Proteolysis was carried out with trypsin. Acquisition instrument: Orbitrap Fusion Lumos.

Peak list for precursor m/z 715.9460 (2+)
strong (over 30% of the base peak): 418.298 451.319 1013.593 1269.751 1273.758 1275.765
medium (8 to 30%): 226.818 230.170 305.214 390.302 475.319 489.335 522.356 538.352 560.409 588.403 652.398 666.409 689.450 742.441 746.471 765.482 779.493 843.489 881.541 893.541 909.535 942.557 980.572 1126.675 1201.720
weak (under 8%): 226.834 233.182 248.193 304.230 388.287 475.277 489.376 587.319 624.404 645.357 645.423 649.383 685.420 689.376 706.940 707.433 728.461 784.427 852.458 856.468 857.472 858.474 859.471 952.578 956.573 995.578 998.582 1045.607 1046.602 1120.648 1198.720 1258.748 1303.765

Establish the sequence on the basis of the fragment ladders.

The precursor m/z of 715.9460 at charge 2+ translates to a neutral mass of 1429.877 Da.

The y ladder begins at 19.018 (water plus a proton) and is read from the C-terminus:
y1 451.319: +432.301 = K(+304.21)
y2 522.356: +71.037 = A
y3 685.420: +163.064 = Y
y4 742.441: +57.021 = G
y5 843.489: +101.048 = T
y6 956.573: +113.084 = L/I
y7 1013.593: +57.020 = G
Between the last y ion and the whole peptide (MH+): 417.29 = L/I with the terminal +304.21

b series, read from the N-terminus, beginning at a proton (1.007):
b1 418.298: +417.291 = L/I with the terminal +304.21
b2 475.319: +57.021 = G
b3 588.403: +113.084 = L/I
b4 689.450: +101.047 = T
b5 746.471: +57.021 = G
b6 909.535: +163.064 = Y
b7 980.572: +71.037 = A
MH+ less water exceeds the last b ion by 432.30, corresponding to K(+304.21)

The peptide comes out as (tmtpro)-LGLTGYAK(tmtpro), calculated mass 1429.879 Da. Note that the steps do not separate L from I.

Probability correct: 0.99
Fragment ions:
305.21  whole tag
390.30  a1
418.30  b1
451.32  y1
475.32  b2
522.36  y2
560.41  a3
588.40  b3
685.42  y3
689.45  b4
706.94  parent-H2O 2+
707.43  parent-NH3 2+
728.46  b5-H2O
742.44  y4
746.47  b5
843.49  y5
881.54  a6
909.54  b6
952.58  a7
956.57  y6
980.57  b7
995.58  y7-H2O
1013.59  y7